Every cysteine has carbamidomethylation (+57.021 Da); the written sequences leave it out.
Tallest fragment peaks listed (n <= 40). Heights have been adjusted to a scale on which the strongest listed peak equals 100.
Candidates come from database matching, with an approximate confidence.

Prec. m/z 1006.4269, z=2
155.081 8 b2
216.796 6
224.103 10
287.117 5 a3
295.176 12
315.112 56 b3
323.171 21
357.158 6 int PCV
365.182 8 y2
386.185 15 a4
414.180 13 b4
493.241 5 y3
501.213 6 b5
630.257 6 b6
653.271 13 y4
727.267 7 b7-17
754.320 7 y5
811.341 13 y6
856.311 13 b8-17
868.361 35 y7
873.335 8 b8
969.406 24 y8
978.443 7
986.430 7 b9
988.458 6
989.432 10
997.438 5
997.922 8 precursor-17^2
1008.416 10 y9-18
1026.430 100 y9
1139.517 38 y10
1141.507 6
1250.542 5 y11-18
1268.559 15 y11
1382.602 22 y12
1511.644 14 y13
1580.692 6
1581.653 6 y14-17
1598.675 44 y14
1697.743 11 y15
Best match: GPCVSENEIGTGGTCQW[+31.9898]K (0.90)
Modified residues: dioxidation on W17 | Formula: C81H126N24O32S2 | Precursor error: -0.9 ppm | Backbone bonds with an ion: 15 of 17 | From protein: Protein transport protein Sec23A (Sec23a, Q01405) | Residues: 430-447

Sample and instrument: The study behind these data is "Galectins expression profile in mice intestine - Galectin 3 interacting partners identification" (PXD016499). The analysed material came from Mus musculus. Experimental condition: strain: C57BL/6; material: jejunum enterocytes. Digested with trypsin. Fragmentation was carried out by HCD.